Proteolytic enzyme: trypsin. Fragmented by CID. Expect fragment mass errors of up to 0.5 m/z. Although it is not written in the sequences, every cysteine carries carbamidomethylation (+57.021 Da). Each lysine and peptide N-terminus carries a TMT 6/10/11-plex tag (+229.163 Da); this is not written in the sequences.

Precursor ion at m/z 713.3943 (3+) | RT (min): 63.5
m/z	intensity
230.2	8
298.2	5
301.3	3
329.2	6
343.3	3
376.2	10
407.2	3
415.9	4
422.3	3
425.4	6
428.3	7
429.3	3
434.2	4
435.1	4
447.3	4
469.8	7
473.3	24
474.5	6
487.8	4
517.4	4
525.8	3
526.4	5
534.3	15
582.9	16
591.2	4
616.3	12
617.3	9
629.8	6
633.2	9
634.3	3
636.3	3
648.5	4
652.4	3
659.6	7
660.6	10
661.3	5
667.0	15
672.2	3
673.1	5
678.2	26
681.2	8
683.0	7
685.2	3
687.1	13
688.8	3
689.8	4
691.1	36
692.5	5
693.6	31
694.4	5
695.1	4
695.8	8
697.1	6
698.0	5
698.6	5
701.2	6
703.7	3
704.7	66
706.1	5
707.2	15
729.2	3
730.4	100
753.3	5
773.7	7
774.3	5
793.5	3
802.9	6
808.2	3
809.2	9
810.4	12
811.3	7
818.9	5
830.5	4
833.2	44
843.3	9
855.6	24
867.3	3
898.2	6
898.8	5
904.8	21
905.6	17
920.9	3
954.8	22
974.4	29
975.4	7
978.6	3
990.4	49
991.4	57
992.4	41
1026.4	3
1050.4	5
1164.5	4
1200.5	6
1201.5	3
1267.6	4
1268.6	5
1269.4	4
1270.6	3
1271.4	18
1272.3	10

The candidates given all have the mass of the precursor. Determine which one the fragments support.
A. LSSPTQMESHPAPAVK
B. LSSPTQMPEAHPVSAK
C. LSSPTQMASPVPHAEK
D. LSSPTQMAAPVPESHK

B, peptide LSSPTQMPEAHPVSAK. Matched ions (b and y): 11 for A, 22 for B, 11 for C and 11 for D.

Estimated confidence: high
Ion assignments:
y5: 730.4
b11^2: 704.7
b7: 974.4
b10: 1271.4
y9^2: 582.9
y3: 534.3
y4-NH3: 616.3
b10 13C: 1272.3
y1: 376.2
b6: 843.3
y4: 633.2
b11-H2O^2: 695.8
b7 13C: 975.4
b9: 1200.5
y10^2: 648.5
y2: 447.3
y9: 1164.5
b9 13C: 1201.5
y4 13C: 634.3
b1: 343.3